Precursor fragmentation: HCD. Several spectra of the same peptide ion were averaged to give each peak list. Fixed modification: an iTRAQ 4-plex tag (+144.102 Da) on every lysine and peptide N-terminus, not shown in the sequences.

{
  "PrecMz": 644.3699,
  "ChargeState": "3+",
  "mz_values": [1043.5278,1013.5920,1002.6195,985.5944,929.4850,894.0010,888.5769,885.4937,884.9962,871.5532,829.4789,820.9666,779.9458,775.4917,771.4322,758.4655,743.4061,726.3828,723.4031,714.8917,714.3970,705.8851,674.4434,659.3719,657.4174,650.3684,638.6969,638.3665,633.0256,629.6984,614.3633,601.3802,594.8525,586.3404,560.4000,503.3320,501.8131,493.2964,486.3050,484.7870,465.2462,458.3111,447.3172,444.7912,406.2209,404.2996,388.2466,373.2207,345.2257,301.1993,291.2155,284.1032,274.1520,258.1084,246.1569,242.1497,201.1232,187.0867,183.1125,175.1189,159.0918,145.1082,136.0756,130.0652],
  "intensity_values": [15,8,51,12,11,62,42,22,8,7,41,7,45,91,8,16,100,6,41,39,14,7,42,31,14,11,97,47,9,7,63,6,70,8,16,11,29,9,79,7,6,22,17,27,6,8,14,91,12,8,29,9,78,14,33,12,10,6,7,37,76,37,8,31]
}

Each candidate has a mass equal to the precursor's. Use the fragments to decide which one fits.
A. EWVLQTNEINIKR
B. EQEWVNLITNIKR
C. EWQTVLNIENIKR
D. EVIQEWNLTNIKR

The answer is D. Number of matched b and y ions: 6 for A, 11 for B, 6 for C and 22 for D.

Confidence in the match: 0.99
Peak labels: 175.12 -> y1, 447.32 -> y2, 560.40 -> y3, 674.44 -> y4, 775.49 -> y5, 388.25 -> y5^2, 888.58 -> y6, 444.79 -> y6^2, 1002.62 -> y7, 501.81 -> y7^2, 594.85 -> y8^2, 659.37 -> y9^2, 723.40 -> y10^2, 779.95 -> y11^2, 829.48 -> y12^2, 274.15 -> b1, 373.22 -> b2, 486.31 -> b3, 614.36 -> b4, 743.41 -> b5, 929.49 -> b6, 1043.53 -> b7, 657.42 -> y4-NH3, 758.47 -> y5-NH3, 871.55 -> y6-NH3, 985.59 -> y7-NH3, 493.30 -> y7-NH3^2, 586.34 -> y8-NH3^2, 650.37 -> y9-H2O^2, 714.40 -> y10-H2O^2, 714.89 -> y10-NH3^2, 771.43 -> y11-NH3^2, 820.97 -> y12-NH3^2, 726.38 -> b5-NH3, 246.16 -> a1, 345.23 -> a2, 458.31 -> a3, 638.37 -> p-H2O^3, 638.70 -> p-NH3^3, 242.15 -> internal IQ, 258.11 -> internal QE, 601.38 -> internal TNIK, 159.09 -> imm(W), 145.11 -> intact tag